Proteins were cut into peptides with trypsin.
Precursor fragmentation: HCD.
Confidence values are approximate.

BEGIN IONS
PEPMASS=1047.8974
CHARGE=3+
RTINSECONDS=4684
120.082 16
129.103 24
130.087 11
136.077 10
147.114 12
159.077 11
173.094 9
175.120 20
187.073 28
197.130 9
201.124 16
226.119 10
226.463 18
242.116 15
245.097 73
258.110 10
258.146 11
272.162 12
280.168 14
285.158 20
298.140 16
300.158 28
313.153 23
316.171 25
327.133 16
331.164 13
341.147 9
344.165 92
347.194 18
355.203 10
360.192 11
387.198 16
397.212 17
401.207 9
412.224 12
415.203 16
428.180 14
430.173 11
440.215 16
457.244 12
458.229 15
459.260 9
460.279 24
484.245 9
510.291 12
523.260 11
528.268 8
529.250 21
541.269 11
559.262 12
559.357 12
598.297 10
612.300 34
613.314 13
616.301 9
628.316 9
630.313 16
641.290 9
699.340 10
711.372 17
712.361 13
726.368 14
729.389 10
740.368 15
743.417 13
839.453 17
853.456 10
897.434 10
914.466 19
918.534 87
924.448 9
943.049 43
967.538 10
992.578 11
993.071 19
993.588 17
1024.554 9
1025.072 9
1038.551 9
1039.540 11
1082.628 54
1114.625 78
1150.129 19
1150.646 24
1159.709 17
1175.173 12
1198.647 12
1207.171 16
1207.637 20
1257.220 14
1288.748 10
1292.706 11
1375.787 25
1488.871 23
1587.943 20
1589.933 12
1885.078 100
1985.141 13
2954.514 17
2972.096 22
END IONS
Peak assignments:
y1 +K	147.114
y3 +AE	347.194
y4 +L	460.279
y5 +V	559.357
y8 +PYV	918.534
y10 +LK	1159.709
y11 +E	1288.748
y12 +S	1375.787
y13 +L	1488.871
y14 +V	1587.943
y17 +PAE	1885.078
y17(2+)	943.049
y18(2+) +V	992.578
y20(2+) +PM(+15.99)	1114.625
y21(2+) +A	1150.129
y22(2+) +N	1207.171
b2 +GE	187.073
b3 +L	300.158
b5 +SA	458.229
b7 +TA	630.313
b8 +V	729.389
b10 +NA	914.466
y1-18	129.103
y1-17	130.087
y2-18	258.146
y20-64(2+)	1082.628
y22-17(2+)	1198.647
b5-18	440.215
b6-18	541.269
b7-18	612.300
b8-18	711.372
b10-17	897.434
a2	159.077
a3	272.162
int AT	173.094
int VP	197.130
int LS	201.124
int PM(+15.99)	245.097
int AVN	285.158
int PAE	298.140
int SATA	331.164
int PM(+15.99)V	344.165
int PYV	360.192
int VPAE	397.212
int ELSA	401.207
int APM(+15.99)V	415.203
int PYVV	459.260
int PAEVL	510.291
imm. Y	136.077
y18(2+)+i	993.071
Possible identities:
1. GELSATAVNAPM(+15.99)VPAEVLSELKPYVVLAEK - 99%
Mods: oxidation on M12 | Elemental formula: C141H233N33O45S | Theoretical neutral mass: 3140.6679 Da | Bond coverage: 19 of 29 | Precursor neutral mass: 3140.670 Da | Order not fixed by the main ion series: G1-E2, S4-A5, T6-A7, P11-M12, P14-E16, L21-K22, P23-V25, A28-E29